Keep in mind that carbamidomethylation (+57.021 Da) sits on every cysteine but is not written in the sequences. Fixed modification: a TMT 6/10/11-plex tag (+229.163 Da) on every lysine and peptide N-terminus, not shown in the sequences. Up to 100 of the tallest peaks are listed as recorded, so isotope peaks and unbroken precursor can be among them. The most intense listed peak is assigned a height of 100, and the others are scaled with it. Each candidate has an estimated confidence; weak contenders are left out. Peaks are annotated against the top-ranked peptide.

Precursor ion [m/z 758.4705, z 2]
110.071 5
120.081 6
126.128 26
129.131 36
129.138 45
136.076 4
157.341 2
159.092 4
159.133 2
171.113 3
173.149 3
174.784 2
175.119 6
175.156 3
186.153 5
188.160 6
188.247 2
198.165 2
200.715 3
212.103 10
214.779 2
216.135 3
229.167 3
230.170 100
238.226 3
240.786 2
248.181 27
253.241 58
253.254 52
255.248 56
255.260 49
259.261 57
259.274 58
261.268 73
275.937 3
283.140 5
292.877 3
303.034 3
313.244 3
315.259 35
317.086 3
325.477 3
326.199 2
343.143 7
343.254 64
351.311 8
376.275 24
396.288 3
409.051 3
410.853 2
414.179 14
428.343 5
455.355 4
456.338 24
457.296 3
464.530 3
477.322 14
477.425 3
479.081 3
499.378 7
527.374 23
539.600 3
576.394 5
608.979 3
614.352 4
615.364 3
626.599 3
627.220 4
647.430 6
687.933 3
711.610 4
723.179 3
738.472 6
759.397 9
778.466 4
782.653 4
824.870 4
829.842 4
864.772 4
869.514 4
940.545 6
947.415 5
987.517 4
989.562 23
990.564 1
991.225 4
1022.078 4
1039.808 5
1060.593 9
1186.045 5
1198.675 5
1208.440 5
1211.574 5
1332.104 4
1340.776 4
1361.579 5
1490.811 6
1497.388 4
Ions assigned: 376.28 = y1+ | 477.32 = y2+ | 576.39 = y3+ | 647.43 = y4+ | 778.47 = y5+ | 989.56 = y7+ | 1060.59 = y8+ | 343.25 = b1+ | 456.34 = b2+ | 527.37 = b3+ | 738.47 = b5+ | 869.51 = b6+ | 940.55 = b7+ | 315.26 = a1+ | 428.34 = a2+ | 499.38 = a3+ | 283.14 = APN internal | 343.14 = PNM internal | 414.18 = APNM internal | 230.17 = whole tag | 126.13 = reporter ion | 129.13 = reporter ion | 129.14 = reporter ion | 990.56 = y7+ isotope
Potential peptides:
1. LIAPNMAVTK (very high)
Formula: C63[13C]8H124N14[15N]2O17S
Calculated mass: 1514.9260 Da
Precursor error: +0.3 ppm
Cleavages seen: 8 of 9
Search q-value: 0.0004
Protein match: 4-hydroxy-2-oxoglutarate aldolase, mitochondrial (MGAL_10B085521, A0A8B6FW84)
Protein's organism: Mytilus galloprovincialis
Measured neutral mass: 1514.926 Da
Order not fixed by the main ion series: P4-N5

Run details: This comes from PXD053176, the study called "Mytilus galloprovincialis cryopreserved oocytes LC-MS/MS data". The sample derives from Mytilus galloprovincialis. Conditions of this sample: material: oocytes; multiplexed conditions: seawater control, DMSO 1.5 M, ethylene glycol 1.5 M, each cryoprotectant with flash freezing or monitored slow freezing; fraction: 8. The proteins underwent trypsin digestion. For these measurements the instrument was LTQ Orbitrap Elite.